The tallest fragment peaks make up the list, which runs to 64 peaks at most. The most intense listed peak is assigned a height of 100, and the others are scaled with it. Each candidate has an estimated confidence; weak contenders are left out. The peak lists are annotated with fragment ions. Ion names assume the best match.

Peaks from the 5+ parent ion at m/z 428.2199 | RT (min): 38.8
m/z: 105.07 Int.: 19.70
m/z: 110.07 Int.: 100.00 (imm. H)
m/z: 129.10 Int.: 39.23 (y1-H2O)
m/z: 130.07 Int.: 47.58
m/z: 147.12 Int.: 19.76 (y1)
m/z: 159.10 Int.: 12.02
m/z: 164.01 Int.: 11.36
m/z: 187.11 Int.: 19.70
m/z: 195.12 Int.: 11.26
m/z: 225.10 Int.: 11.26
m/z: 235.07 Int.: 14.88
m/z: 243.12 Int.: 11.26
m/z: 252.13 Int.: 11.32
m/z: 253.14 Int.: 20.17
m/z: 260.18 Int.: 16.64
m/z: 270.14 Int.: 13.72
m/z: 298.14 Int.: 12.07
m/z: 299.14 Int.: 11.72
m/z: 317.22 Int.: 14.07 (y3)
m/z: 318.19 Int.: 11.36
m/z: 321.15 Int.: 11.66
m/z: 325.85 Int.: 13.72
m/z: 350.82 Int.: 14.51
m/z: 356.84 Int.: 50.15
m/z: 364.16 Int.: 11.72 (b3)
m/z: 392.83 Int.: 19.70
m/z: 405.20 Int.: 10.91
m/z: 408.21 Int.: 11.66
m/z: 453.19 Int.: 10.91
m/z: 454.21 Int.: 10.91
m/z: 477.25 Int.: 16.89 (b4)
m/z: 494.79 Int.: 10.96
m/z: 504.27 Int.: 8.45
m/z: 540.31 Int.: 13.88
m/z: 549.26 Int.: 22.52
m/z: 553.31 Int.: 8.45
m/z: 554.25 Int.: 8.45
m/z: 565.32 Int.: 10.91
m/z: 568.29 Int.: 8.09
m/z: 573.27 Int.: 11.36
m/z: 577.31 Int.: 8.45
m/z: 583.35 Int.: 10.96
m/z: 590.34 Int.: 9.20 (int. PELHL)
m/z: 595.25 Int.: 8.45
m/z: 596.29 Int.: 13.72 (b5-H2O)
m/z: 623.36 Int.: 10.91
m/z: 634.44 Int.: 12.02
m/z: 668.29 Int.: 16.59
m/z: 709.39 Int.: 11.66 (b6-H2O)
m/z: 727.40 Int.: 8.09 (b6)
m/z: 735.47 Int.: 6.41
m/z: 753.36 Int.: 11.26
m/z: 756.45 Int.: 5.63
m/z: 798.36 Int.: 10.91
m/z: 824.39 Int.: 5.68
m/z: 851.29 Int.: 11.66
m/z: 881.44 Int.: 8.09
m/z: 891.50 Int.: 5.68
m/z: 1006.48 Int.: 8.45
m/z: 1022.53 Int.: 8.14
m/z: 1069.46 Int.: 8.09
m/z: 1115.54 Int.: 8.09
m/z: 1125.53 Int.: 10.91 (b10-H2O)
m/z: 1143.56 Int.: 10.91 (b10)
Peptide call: HPELHLATEDHNVPTEGIK [90%]
Molecular formula: C93H145N27O31 | Calculated monoisotopic mass: 2136.0600 Da | Mass error: +1.5 ppm | Share of listed intensity explained: 28% | Cleavages seen: 6 of 18 | Protein match: 3-isopropylmalate dehydratase large subunit (leuC, P58946) | Position in protein: 65-83 | Order not fixed by the main ion series: H1-E3, H5-L6, A7-D10, H11-E16, G17-I18

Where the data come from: Sample origin: Corynebacterium glutamicum ATCC 13032. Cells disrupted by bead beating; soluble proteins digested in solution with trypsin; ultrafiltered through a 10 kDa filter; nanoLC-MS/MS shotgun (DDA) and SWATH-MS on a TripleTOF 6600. Sample details: strain: ATCC 13032; genotype: wild type; material: cells; medium: glucose minimal medium; time: late exponential phase; treatment: regular iron; dose: 36 µM iron. Digested with trypsin. Measurements were performed with TripleTOF 6600 as the instrument.